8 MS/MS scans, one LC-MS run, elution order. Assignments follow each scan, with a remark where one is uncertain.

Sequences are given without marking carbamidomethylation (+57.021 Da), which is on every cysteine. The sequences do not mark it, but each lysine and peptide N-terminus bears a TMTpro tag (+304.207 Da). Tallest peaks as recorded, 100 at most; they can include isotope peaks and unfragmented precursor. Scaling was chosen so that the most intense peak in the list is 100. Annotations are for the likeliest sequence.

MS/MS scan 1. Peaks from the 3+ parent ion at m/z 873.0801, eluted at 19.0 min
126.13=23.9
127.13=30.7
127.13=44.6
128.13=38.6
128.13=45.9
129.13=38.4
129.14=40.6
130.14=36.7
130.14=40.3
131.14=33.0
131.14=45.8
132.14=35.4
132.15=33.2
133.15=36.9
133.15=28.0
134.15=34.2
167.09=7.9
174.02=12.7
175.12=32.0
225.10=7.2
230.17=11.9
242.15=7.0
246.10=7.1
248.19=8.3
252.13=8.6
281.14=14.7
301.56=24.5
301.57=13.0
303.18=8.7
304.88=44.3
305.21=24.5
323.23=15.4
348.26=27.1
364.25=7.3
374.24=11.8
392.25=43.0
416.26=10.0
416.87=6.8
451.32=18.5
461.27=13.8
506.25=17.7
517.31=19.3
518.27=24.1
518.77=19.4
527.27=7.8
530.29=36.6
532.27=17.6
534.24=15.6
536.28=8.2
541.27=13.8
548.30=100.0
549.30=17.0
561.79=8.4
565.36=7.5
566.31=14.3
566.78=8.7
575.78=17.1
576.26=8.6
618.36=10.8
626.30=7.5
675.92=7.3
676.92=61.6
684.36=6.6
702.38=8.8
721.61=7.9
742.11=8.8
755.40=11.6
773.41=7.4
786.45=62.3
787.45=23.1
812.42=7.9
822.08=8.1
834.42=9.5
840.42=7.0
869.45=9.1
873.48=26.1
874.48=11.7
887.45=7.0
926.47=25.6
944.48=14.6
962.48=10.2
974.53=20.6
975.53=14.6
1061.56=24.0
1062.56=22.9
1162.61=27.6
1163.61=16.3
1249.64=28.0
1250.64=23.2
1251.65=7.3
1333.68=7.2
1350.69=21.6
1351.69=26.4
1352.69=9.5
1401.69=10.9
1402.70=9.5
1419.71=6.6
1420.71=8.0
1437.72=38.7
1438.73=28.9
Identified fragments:
- 175.12: y1 +R
- 303.18: y2 +Q
- 416.26: y3 +L
- 517.31: y4 +T
- 618.36: y5 +T
- 786.45: y7 +PA
- 974.53: y9 +TS
- 1061.56: y10 +S
- 1162.61: y11 +T
- 1249.64: y12 +S
- 1350.69: y13 +T
- 1437.72: y14 +S
- 392.25: b1 +S
- 1419.71: y14-H2O
- 461.27: b2-H2O
- 548.30: b3-H3PO4
- 702.38: b5-H3PO4
- 773.41: b6-H3PO4
- 887.45: b8-H3PO4
- 944.48: b9-H3PO4
- 541.27: b10-H3PO4^2+
- 364.25: a1
- 225.10: internal HS
- 242.15: internal LQ
- 305.21: cleaved tag
- 126.13: tag reporter
- 127.13: tag reporter
- 127.13: tag reporter
- 128.13: tag reporter
- 128.13: tag reporter
- 129.13: tag reporter
- 129.14: tag reporter
- 130.14: tag reporter
- 130.14: tag reporter
- 131.14: tag reporter
- 131.14: tag reporter
- 132.14: tag reporter
- 132.15: tag reporter
- 133.15: tag reporter
- 133.15: tag reporter
- 134.15: tag reporter
- 549.30: b3-H3PO4 M+1
- 787.45: y7 M+1
- 975.53: y9 M+1
- 1062.56: y10 M+1
- 1163.61: y11 M+1
- 1250.64: y12 M+1
- 1251.65: y12 M+2
- 1351.69: y13 M+1
- 1352.69: y13 M+2
- 1420.71: y14-H2O M+1
- 1438.73: y14 M+1
First choice: SSS[+79.9663]PGAGGGHSTSTSTSPATTLQR as its M+1 isotope (likely); alternatively SS[+79.9663]SPGAGGGHSTSTSTSPATTLQR as its M+1 isotope (long shot)
These differ only in where the modification sits.
Neutral mass: 2616.218 Da (M+1 peak)

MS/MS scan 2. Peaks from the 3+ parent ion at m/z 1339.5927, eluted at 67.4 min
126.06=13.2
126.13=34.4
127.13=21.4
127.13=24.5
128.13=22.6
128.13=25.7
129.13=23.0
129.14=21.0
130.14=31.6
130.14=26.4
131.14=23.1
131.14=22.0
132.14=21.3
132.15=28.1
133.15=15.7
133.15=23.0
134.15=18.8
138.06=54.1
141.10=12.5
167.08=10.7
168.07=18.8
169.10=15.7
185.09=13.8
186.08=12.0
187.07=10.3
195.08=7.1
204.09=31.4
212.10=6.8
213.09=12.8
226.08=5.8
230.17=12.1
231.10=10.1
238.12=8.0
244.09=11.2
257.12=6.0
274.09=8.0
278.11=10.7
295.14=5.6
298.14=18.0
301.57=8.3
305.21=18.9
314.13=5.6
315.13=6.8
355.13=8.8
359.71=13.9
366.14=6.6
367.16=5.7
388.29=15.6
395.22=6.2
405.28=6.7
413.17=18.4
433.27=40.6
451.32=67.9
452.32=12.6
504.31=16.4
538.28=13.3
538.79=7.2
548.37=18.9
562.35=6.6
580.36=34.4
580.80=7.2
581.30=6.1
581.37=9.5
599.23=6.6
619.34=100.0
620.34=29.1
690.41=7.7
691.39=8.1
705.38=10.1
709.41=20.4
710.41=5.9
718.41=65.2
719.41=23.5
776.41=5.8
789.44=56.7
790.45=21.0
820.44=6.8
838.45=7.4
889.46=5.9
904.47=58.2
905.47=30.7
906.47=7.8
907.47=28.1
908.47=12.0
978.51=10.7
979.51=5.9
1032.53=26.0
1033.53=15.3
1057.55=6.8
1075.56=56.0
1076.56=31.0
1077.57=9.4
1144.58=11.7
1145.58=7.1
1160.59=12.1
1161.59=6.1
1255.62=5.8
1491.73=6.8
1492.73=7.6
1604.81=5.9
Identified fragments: no assignments
First choice: none found
Neutral mass: 4015.756 Da

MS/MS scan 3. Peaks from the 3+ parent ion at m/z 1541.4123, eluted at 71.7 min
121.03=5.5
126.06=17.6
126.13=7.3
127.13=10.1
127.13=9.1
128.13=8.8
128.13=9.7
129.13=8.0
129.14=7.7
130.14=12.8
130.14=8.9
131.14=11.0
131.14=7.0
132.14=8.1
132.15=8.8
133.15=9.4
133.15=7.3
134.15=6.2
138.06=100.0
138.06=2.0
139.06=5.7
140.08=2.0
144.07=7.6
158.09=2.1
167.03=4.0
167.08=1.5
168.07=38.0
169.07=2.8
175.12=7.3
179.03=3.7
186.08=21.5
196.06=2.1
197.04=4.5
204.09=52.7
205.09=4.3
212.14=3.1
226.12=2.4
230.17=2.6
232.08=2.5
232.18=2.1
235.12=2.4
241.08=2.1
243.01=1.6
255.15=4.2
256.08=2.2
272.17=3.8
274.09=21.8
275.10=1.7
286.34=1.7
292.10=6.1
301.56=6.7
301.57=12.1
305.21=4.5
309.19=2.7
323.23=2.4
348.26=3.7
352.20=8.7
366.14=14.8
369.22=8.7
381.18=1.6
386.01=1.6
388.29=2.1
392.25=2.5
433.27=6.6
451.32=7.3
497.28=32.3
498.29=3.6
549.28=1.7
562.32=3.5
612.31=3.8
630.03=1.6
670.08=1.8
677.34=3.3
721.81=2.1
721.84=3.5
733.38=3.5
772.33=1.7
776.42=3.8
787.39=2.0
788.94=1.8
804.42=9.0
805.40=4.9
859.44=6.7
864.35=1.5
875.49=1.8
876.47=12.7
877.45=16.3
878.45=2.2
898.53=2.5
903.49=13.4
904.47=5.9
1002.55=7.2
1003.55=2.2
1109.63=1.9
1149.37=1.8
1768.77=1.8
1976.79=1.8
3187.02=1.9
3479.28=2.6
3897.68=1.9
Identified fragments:
- 175.12: y1 +R
- 272.17: y2 +P
- 369.22: y3 +P
- 497.28: y5 +GA
- 612.31: y6 +N[+0.9840]
- 877.45: y9 +PPA
- 433.27: b1 +Q
- 562.32: b2 +E
- 733.38: b4 +NG
- 804.42: b5 +A
- 903.49: b6 +V
- 1002.55: b7 +V
- 158.09: y1-NH3
- 255.15: y2-NH3
- 352.20: y3-NH3
- 787.39: b5-NH3
- 776.42: a5
- 875.49: a6
- 226.12: internal GPA
- 381.18: internal PPAN[+0.9840]
- 305.21: cleaved tag
- 126.13: tag reporter
- 127.13: tag reporter
- 127.13: tag reporter
- 128.13: tag reporter
- 128.13: tag reporter
- 129.13: tag reporter
- 129.14: tag reporter
- 130.14: tag reporter
- 130.14: tag reporter
- 131.14: tag reporter
- 131.14: tag reporter
- 132.14: tag reporter
- 132.15: tag reporter
- 133.15: tag reporter
- 133.15: tag reporter
- 134.15: tag reporter
- 498.29: y5 M+1
- 878.45: y9 M+1
First choice: QENGAVVPLQAGDGEEGPAPQPHS[+79.9663]PPS[+79.9663]TKTPPAN[+0.9840]GAPPR (very likely)
PTMs: phosphorylation on S24, phosphorylation on S27 and deamidation on N34
Backbone bonds with an ion: 12 of 38
Neutral mass: 4621.215 Da

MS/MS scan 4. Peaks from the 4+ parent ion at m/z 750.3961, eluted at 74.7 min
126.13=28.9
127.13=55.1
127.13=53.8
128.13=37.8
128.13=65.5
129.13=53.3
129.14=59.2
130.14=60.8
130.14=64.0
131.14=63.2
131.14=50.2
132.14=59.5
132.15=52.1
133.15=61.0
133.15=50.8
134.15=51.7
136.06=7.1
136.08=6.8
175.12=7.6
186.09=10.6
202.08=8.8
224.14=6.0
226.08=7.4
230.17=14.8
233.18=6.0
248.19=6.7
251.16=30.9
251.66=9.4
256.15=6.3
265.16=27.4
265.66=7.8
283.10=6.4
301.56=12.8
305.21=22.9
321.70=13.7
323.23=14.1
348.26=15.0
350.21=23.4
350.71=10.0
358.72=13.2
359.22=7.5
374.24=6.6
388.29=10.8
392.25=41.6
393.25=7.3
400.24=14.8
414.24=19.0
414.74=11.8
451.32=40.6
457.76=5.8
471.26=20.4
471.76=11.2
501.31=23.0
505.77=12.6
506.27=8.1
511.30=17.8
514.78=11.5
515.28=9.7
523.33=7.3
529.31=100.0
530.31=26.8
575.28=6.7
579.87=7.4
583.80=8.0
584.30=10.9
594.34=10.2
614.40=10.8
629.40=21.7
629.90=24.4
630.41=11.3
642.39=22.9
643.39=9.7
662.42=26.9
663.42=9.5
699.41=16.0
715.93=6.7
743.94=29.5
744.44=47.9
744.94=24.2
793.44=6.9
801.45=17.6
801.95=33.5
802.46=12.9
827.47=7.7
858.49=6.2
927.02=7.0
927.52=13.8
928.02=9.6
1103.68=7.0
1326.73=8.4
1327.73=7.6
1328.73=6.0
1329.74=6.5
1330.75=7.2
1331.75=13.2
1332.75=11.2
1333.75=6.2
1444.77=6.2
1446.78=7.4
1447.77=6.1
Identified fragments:
- 451.32: y1 +K
- 392.25: b1 +S
- 529.31: b2 +H
- 265.16: b2^2+
- 642.39: b3 +L
- 321.70: b3^2+
- 511.30: b2-H2O
- 256.15: b2-H2O^2+
- 501.31: a2
- 614.40: a3
- 305.21: cleaved tag
- 126.13: tag reporter
- 127.13: tag reporter
- 127.13: tag reporter
- 128.13: tag reporter
- 128.13: tag reporter
- 129.13: tag reporter
- 129.14: tag reporter
- 130.14: tag reporter
- 130.14: tag reporter
- 131.14: tag reporter
- 131.14: tag reporter
- 132.14: tag reporter
- 132.15: tag reporter
- 133.15: tag reporter
- 133.15: tag reporter
- 134.15: tag reporter
- 265.66: b2^2+ M+1
- 393.25: b1 M+1
- 530.31: b2 M+1
- 643.39: b3 M+1
First choice: SHLS[+79.9663]PSQTEHSQPFVRTSRK as its M+1 isotope (long shot); alternatively SHLSPSQTEHSQPFVRT[+79.9663]SRK as its M+1 isotope (long shot); alternatively SHLSPSQTEHS[+79.9663]QPFVRTSRK as its M+1 isotope (long shot); alternatively SHLSPSQTEHSQPFVRTS[+79.9663]RK as its M+1 isotope (long shot)
These differ only in where the modification sits.
Neutral mass: 2997.555 Da (M+1 peak)

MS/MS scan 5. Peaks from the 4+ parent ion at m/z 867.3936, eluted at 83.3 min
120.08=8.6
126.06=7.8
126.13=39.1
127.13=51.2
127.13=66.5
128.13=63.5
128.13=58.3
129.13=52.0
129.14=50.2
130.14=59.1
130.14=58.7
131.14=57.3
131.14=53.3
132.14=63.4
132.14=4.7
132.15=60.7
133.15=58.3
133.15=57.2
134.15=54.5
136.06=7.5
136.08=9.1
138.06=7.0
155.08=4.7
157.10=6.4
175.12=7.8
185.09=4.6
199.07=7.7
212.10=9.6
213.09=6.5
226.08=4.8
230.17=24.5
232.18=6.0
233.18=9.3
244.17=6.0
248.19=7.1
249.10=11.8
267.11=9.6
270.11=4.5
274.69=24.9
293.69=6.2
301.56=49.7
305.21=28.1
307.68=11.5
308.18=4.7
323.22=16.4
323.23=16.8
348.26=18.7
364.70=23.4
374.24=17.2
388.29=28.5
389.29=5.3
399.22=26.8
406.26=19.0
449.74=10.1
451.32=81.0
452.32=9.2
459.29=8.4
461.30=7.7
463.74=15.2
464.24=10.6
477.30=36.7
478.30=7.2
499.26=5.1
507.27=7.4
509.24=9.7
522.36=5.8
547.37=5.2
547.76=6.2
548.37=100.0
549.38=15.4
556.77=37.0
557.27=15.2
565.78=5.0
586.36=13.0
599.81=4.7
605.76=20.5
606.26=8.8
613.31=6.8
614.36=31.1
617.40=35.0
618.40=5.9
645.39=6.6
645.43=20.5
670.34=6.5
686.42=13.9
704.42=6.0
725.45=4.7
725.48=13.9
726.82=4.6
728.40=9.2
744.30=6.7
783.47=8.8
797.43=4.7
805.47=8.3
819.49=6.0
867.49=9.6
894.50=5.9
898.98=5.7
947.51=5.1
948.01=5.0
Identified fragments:
- 451.32: y1 +K
- 548.37: y2 +P
- 274.69: y2^2+
- 819.49: y5 +PSS
- 406.26: b1 +T
- 477.30: b2 +A
- 614.36: b3 +H
- 307.68: b3^2+
- 728.40: b4 +N
- 364.70: b4^2+
- 605.76: b8^2+
- 726.82: b10^2+ +LE
- 617.40: y3-H2O
- 704.42: y4-H2O
- 459.29: b2-H2O
- 797.43: b5-H3PO4
- 399.22: b5-H3PO4^2+
- 463.74: b6-H3PO4^2+
- 499.26: b7-H3PO4^2+
- 556.77: b8-H3PO4^2+
- 613.31: b9-H3PO4^2+
- 586.36: a3
- 157.10: internal PS-CO
- 185.09: internal PS
- 249.10: internal EH-H2O
- 267.11: internal EH
- 509.24: internal EHEL
- 120.08: imm. F
- 305.21: cleaved tag
- 126.13: tag reporter
- 127.13: tag reporter
- 127.13: tag reporter
- 128.13: tag reporter
- 128.13: tag reporter
- 129.13: tag reporter
- 129.14: tag reporter
- 130.14: tag reporter
- 130.14: tag reporter
- 131.14: tag reporter
- 131.14: tag reporter
- 132.14: tag reporter
- 132.14: tag reporter
- 132.15: tag reporter
- 133.15: tag reporter
- 133.15: tag reporter
- 134.15: tag reporter
- 308.18: b3^2+ M+1
- 452.32: y1 M+1
- 464.24: b6-H3PO4^2+ M+1
- 478.30: b2 M+1
- 549.38: y2 M+1
- 557.27: b8-H3PO4^2+ M+1
- 606.26: b8^2+ M+1
- 618.40: y3-H2O M+1
First choice: TAHNS[+79.9663]EADLEES[+79.9663]FNEHELEPSSPK as its M+1 isotope (toss-up); alternatively TAHNS[+79.9663]EADLEESFNEHELEPSS[+79.9663]PK as its M+1 isotope (toss-up)
These differ only in where the modification sits.
Neutral mass: 3465.545 Da (M+1 peak)

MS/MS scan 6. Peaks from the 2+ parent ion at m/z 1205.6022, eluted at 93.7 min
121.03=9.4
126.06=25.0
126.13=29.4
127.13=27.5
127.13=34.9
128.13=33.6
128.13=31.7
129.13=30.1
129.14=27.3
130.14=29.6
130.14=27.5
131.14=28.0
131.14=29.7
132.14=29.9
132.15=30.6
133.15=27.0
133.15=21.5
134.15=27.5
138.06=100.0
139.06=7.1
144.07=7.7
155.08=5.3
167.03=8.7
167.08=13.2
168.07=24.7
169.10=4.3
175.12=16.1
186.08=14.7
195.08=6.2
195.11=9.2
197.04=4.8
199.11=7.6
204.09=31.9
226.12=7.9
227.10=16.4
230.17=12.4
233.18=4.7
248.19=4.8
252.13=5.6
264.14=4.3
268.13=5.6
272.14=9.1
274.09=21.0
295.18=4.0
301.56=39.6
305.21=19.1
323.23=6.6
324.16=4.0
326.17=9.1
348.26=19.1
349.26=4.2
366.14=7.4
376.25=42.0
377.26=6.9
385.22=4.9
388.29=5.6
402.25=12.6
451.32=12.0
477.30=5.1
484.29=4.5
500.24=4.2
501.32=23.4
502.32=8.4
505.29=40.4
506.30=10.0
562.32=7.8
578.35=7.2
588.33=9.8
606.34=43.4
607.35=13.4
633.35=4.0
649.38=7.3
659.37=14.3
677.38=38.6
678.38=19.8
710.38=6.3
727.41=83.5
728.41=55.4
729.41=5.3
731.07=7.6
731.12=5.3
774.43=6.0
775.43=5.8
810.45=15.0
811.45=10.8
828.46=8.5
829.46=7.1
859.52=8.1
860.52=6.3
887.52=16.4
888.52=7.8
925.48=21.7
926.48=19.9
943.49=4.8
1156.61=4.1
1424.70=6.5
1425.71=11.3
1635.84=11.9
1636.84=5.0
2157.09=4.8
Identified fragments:
- 175.12: y1 +R
- 402.25: y3 +LN
- 501.32: y4 +V
- 727.41: y6 +PE
- 828.46: y7 +T
- 943.49: y8 +D
- 376.25: b1 +A
- 505.29: b2 +E
- 606.34: b3 +T
- 677.38: b4 +A
- 774.43: b5 +P
- 887.52: b6 +L
- 272.14: y2-NH3
- 385.22: y3-NH3
- 484.29: y4-NH3
- 710.38: y6-NH3
- 810.45: y7-H2O
- 925.48: y8-H2O
- 1424.70: y13-H3PO4
- 588.33: b3-H2O
- 659.37: b4-H2O
- 348.26: a1
- 477.30: a2
- 578.35: a3
- 649.38: a4
- 859.52: a6
- 169.10: internal AP
- 199.11: internal PT
- 227.10: internal PE
- 326.17: internal PEV
- 305.21: cleaved tag
- 126.13: tag reporter
- 127.13: tag reporter
- 127.13: tag reporter
- 128.13: tag reporter
- 128.13: tag reporter
- 129.13: tag reporter
- 129.14: tag reporter
- 130.14: tag reporter
- 130.14: tag reporter
- 131.14: tag reporter
- 131.14: tag reporter
- 132.14: tag reporter
- 132.15: tag reporter
- 133.15: tag reporter
- 133.15: tag reporter
- 134.15: tag reporter
- 349.26: a1 M+1
- 377.26: b1 M+1
- 502.32: y4 M+1
- 506.30: b2 M+1
- 607.35: b3 M+1
- 678.38: b4 M+1
- 728.41: y6 M+1
- 729.41: y6 M+2
- 775.43: b5 M+1
- 811.45: y7-H2O M+1
- 829.46: y7 M+1
- 860.52: a6 M+1
- 888.52: b6 M+1
- 926.48: y8-H2O M+1
- 1425.71: y13-H3PO4 M+1
First choice: AETAPLPTS[+79.9663]VDDTPEVLNR as its M+1 isotope (toss-up); alternatively AETAPLPT[+79.9663]SVDDTPEVLNR as its M+1 isotope (toss-up); alternatively AETAPLPTSVDDT[+79.9663]PEVLNR as its M+1 isotope (long shot)
These differ only in where the modification sits.
Neutral mass: 2409.190 Da (M+1 peak)

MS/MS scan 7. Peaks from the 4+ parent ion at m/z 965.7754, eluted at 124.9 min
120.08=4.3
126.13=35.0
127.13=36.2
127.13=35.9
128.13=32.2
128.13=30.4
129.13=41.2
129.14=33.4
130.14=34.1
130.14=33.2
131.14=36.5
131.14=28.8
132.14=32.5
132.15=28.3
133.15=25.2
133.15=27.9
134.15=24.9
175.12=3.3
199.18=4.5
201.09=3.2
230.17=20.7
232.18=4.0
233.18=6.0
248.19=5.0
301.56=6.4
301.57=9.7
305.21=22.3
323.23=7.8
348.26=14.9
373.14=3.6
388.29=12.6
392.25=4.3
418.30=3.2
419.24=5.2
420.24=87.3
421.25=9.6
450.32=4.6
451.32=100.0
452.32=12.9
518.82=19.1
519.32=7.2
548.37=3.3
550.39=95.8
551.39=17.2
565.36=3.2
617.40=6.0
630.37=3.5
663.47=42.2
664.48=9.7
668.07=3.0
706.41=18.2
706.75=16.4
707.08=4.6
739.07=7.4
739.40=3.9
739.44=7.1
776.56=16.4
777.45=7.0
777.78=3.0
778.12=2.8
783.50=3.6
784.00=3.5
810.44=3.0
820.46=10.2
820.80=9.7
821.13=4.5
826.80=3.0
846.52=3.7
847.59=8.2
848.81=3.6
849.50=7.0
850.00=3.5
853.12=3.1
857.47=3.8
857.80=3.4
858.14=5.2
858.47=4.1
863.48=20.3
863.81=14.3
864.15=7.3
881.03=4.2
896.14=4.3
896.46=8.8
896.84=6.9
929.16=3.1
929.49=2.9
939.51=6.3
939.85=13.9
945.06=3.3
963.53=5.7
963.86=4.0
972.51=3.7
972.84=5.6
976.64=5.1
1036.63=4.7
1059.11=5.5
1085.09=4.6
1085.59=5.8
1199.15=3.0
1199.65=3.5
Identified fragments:
- 451.32: y1 +K
- 550.39: y2 +V
- 663.47: y3 +I
- 776.56: y4 +L
- 847.59: y5 +A
- 976.64: y6 +E
- 420.24: b1 +D
- 1036.63: b4 +PSK
- 518.82: b4^2+
- 783.50: b6^2+ +PK
- 846.52: b8-H3PO4^2+
- 392.25: a1
- 201.09: internal EA
- 373.14: internal NEE
- 617.40: internal PSK
- 305.21: cleaved tag
- 126.13: tag reporter
- 127.13: tag reporter
- 127.13: tag reporter
- 128.13: tag reporter
- 128.13: tag reporter
- 129.13: tag reporter
- 129.14: tag reporter
- 130.14: tag reporter
- 130.14: tag reporter
- 131.14: tag reporter
- 131.14: tag reporter
- 132.14: tag reporter
- 132.15: tag reporter
- 133.15: tag reporter
- 133.15: tag reporter
- 134.15: tag reporter
- 421.25: b1 M+1
- 452.32: y1 M+1
- 519.32: b4^2+ M+1
- 551.39: y2 M+1
- 664.48: y3 M+1
- 784.00: b6^2+ M+1
First choice: DPSKPKGS[+79.9663]S[+79.9663]QLDVNEEVEALIVK as its M+1 isotope (very likely)
PTMs: phosphorylation on S8 and phosphorylation on S9
Backbone bonds with an ion: 9 of 22
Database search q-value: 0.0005
Neutral mass: 3859.072 Da (M+1 peak)

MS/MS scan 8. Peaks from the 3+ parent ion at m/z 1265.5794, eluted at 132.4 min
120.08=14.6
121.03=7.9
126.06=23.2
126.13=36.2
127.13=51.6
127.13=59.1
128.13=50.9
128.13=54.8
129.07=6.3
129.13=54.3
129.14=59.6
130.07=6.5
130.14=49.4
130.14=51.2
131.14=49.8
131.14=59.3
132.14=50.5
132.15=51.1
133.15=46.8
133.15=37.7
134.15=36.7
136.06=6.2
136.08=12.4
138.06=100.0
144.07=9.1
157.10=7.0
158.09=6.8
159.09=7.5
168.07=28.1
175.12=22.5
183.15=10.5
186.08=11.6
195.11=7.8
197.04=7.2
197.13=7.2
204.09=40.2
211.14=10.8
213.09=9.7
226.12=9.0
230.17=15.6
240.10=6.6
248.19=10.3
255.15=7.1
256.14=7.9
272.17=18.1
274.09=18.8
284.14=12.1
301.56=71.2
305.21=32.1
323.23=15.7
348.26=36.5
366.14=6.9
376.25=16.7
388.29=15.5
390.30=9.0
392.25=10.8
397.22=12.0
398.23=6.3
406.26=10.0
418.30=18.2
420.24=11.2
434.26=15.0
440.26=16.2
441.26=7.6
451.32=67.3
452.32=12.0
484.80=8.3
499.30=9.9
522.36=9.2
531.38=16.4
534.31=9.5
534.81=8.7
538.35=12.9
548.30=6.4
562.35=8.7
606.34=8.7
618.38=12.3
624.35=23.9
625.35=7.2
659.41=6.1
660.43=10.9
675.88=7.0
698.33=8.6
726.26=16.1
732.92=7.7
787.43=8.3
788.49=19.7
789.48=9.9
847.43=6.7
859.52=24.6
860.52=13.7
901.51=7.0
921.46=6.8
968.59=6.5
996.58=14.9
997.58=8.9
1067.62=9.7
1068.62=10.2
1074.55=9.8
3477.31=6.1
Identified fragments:
- 175.12: y1 +R
- 272.17: y2 +P
- 440.26: y4 +PA
- 624.35: y6 +PS
- 418.30: b1 +L
- 531.38: b2 +L
- 660.43: b3 +E
- 788.49: b4 +Q
- 859.52: b5 +A
- 996.58: b6 +H
- 1067.62: b7 +A
- 534.31: b7^2+
- 675.88: b9^2+ +PW
- 158.09: y1-NH3
- 255.15: y2-NH3
- 606.34: y6-H2O
- 390.30: a1
- 968.59: a6
- 397.22: internal PWL
- 698.33: internal PWLWD
- 159.09: imm. W
- 305.21: cleaved tag
- 126.13: tag reporter
- 127.13: tag reporter
- 127.13: tag reporter
- 128.13: tag reporter
- 128.13: tag reporter
- 129.13: tag reporter
- 129.14: tag reporter
- 130.14: tag reporter
- 130.14: tag reporter
- 131.14: tag reporter
- 131.14: tag reporter
- 132.14: tag reporter
- 132.15: tag reporter
- 133.15: tag reporter
- 133.15: tag reporter
- 134.15: tag reporter
- 398.23: internal PWL M+1
- 441.26: y4 M+1
- 534.81: b7^2+ M+1
- 625.35: y6 M+1
- 789.48: b4 M+1
- 860.52: b5 M+1
- 997.58: b6 M+1
- 1068.62: b7 M+1
First choice: LLEQAHAPWLWDAWGPDSPSDSS[+79.9663]AS[+79.9663]PSPAPR as its M+2 isotope (long shot); alternatively LLEQAHAPWLWDAWGPDS[+79.9663]PSDSSAS[+79.9663]PSPAPR as its M+2 isotope (long shot); alternatively LLEQAHAPWLWDAWGPDSPSDS[+79.9663]SAS[+79.9663]PSPAPR as its M+2 isotope (long shot); alternatively LLEQAHAPWLWDAWGPDSPS[+79.9663]DSSAS[+79.9663]PSPAPR as its M+2 isotope (long shot)
These differ only in where the modification sits.
Neutral mass: 3793.716 Da (M+2 peak)

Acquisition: The origin of the sample is Mus musculus. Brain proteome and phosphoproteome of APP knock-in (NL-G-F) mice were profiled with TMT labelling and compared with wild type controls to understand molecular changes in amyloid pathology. Sample conditions: material: brain. Digestion protease: trypsin. Tandem mass spectra were obtained on Q Exactive HF by means of HCD fragmentation.